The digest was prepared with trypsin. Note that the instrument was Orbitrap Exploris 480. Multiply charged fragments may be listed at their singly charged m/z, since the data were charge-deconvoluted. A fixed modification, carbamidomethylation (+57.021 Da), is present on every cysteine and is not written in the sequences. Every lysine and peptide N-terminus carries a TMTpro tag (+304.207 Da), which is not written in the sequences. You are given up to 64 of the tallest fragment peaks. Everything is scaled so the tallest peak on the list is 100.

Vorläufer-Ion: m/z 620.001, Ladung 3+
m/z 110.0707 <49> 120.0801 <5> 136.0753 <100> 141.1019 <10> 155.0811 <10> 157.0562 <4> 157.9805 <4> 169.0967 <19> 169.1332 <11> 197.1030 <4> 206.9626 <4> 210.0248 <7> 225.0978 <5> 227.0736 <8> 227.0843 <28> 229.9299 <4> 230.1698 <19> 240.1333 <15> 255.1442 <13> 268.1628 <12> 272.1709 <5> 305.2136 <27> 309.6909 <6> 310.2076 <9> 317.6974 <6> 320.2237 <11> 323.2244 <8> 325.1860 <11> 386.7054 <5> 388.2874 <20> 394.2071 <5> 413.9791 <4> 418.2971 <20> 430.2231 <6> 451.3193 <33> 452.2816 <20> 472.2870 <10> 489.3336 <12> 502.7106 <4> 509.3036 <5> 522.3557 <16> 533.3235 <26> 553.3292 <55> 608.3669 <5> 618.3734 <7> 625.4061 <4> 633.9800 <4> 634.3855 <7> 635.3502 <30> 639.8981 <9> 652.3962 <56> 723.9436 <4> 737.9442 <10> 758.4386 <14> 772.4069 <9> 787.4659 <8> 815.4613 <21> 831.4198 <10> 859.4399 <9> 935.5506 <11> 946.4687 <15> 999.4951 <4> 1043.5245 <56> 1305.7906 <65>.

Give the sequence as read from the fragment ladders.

With a charge of 3+, the precursor at m/z 620.001 amounts to 1856.981 Da as a neutral molecule.

y series read C-terminus first; origin at water plus a proton (19.018):
y2 272.1709: +253.1531 = a gap that fits P + R (order open)
y4 472.2870: +200.1161 = a gap that fits L/I + S, or T + V (order open)
y5 635.3502: +163.0632 = Y
y6 772.4069: +137.0567 = H
y7 859.4399: +87.0330 = S
y8 946.4687: +87.0288 = S
y9 1043.5245: +97.0558 = P
Subtracting the last y ion from MH+: 814.46 = an unresolved gap

b series read N-terminus first; origin at a proton (1.007):
b1 452.2816: +451.2743 = F with the terminal +304.21
b2 553.3292: +101.0476 = T
b3 652.3962: +99.0670 = V
b4 815.4613: +163.0651 = Y

So far the sequence reads FTVYPSSHY[200.1161 Da][253.1531 Da], with masses in place of the unread parts.

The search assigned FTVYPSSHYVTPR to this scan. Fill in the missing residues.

The gap of 200.1161 is VT, calculated 200.116.
The gap of 253.1531 is PR, calculated 253.154.
Calculated mass 1856.975 Da; observed 1856.981 Da.

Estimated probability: 0.99
Peak identities: imm. H at 110.0707, imm. F at 120.0801, imm. Y at 136.0753, int(SH-CO) at 197.1030, int(SH) at 225.0978, y2-NH3+ at 255.1442, y2+ at 272.1709, whole tag at 305.2136, y6++ at 386.7054, y7++ at 430.2231, b1+ at 452.2816, y4+ at 472.2870, b2+ at 553.3292, b3-H2O+ at 634.3855, y5+ at 635.3502, b3+ at 652.3962, y6+ at 772.4069, a4+ at 787.4659, b4+ at 815.4613, y7+ at 859.4399, y8+ at 946.4687, y9+ at 1043.5245